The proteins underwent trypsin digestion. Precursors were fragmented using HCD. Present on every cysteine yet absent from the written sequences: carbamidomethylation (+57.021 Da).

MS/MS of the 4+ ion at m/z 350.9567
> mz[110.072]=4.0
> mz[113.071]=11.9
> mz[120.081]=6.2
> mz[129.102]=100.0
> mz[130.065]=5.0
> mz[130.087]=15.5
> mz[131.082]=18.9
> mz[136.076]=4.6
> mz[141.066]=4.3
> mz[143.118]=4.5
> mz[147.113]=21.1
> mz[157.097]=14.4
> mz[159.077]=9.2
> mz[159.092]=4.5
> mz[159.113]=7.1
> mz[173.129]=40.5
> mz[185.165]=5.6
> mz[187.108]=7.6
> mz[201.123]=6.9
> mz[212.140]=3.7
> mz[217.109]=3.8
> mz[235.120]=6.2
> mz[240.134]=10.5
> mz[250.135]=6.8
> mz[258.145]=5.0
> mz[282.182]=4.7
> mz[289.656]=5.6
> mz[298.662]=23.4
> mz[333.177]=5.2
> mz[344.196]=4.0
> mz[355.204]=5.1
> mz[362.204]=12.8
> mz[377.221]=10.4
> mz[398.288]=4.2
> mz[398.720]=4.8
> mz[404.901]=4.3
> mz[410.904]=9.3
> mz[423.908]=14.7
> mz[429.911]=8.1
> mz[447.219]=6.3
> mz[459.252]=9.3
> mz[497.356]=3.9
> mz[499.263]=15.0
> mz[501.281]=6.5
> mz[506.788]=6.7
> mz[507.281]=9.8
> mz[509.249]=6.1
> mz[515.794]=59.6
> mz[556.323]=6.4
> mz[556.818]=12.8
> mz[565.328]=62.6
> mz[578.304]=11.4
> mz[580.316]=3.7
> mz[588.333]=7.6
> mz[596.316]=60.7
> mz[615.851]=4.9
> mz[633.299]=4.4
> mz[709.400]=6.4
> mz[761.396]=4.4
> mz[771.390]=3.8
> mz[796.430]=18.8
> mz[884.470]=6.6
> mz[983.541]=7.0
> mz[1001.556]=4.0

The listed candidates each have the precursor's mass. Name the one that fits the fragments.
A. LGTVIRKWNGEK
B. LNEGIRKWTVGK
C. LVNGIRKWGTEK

Option: A; peptide: LGTVIRKWNGEK. The b and y ion matches total 13 for A, 2 for B and 3 for C.

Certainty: 99%
Ion assignments: [(129.102, "y1-H2O"), (130.087, "y1-NH3"), (143.118, "a2"), (147.113, "y1"), (159.092, "immonium W"), (258.145, "y2-H2O"), (333.177, "y3"), (344.196, "y8 3+"), (377.221, "y9 3+"), (398.288, "internal IRK"), (410.904, "y10 3+"), (429.911, "y11 3+"), (447.219, "y4"), (459.252, "y7 2+"), (497.356, "internal VIRK"), (506.788, "y8-H2O 2+"), (507.281, "y8-NH3 2+"), (515.794, "y8 2+"), (556.323, "y9-H2O 2+"), (556.818, "y9-NH3 2+"), (565.328, "y9 2+"), (615.851, "y10 2+"), (633.299, "y5"), (761.396, "y6")]